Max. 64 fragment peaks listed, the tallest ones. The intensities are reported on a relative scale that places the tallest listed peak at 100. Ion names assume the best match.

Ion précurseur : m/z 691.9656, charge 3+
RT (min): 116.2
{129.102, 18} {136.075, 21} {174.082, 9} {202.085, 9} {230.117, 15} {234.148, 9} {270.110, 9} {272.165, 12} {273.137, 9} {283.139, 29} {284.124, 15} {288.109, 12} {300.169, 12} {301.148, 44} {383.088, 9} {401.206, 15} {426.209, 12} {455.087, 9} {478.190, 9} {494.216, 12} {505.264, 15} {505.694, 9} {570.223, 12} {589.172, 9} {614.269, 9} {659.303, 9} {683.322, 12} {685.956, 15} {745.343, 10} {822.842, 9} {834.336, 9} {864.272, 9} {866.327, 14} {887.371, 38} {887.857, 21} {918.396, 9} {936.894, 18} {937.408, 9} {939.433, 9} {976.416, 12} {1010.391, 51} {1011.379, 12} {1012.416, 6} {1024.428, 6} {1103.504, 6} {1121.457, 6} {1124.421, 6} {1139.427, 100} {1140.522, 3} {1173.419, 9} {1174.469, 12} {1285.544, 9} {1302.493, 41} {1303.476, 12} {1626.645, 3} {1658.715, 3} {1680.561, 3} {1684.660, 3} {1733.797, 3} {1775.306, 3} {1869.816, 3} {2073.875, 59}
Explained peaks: y7+ at 1139.427, parent+ at 2073.875, b3+ at 301.148, y8+ at 1302.493, y13++ at 887.371, b3-H2O+ at 283.139, Y immonium at 136.075, y1-H2O+ at 129.102, y14++ at 936.894, b3-NH3+ at 284.124, int TGEL at 401.206, y4+ at 505.264, parent-H2O+++ at 685.956, y7++ at 570.223, b2+ at 202.085, b7+ at 659.303, y12-H2O+ at 1684.660
Ranking:
* NSVATGELYPC[+305.0682]ETQEK 0.40

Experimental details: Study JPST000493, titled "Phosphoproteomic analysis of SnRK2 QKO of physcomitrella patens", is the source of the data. Conditions of this sample: organism: Physcomitrella patens. Enzymatic digestion was performed using trypsin. The experiment used TripleTOF 5600 as its mass spectrometer.